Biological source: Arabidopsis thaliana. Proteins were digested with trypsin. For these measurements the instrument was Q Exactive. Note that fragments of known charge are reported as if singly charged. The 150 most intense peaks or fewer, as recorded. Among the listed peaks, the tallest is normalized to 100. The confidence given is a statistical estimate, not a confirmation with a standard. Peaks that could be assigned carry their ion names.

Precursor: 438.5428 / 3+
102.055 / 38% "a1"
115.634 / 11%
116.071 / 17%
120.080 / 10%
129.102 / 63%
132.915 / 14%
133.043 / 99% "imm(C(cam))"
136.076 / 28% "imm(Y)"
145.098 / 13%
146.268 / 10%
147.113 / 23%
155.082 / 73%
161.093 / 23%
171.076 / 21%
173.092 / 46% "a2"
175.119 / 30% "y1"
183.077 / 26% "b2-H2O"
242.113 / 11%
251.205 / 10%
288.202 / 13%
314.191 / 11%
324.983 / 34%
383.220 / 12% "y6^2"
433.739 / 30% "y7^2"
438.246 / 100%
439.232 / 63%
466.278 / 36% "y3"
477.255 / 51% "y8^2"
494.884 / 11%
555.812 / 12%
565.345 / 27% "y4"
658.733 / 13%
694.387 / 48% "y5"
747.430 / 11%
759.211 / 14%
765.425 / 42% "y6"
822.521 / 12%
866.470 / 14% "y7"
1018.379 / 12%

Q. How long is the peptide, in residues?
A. Number of residues: 11.

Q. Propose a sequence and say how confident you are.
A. EAC(cam)STAEVYKR
Match probability: 99%

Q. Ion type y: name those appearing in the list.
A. y1, y3, y4, y5, y6, y7 and y8.

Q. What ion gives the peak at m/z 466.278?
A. The annotation at m/z 466.278 is y3, which stands for the last 3 residues (YKR), charge 1+.

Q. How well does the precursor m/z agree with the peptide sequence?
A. Referenced to the computed m/z of 438.5433, the error is -1.2 ppm.